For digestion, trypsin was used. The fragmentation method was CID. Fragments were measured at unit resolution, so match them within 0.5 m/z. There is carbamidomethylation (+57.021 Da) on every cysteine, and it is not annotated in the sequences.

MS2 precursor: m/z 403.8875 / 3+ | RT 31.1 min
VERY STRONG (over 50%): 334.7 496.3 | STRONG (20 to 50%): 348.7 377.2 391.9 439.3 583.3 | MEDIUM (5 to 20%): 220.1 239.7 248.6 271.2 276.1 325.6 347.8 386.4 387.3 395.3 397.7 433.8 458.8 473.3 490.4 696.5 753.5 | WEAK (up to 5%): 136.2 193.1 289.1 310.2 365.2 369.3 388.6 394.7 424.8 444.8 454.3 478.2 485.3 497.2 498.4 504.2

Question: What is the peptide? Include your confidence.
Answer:
#1 ETIKEIGYTR - 0.99

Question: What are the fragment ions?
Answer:
496.3 → y4
348.7 → b6-H2O²⁺
583.3 → b5-H2O
377.2 → b7-H2O²⁺
439.3 → y3
276.1 → y2
433.8 → y7²⁺
248.6 → y4²⁺
696.5 → b6-H2O
753.5 → b7-H2O
490.4 → y8²⁺
386.4 → b7²⁺
220.1 → y3²⁺
497.2 → y4 M+1
478.2 → y4-H2O
454.3 → b4-H2O
136.2 → immonium Y

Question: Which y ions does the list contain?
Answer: y2, y3, y4, y7 and y8.

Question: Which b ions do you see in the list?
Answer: b7.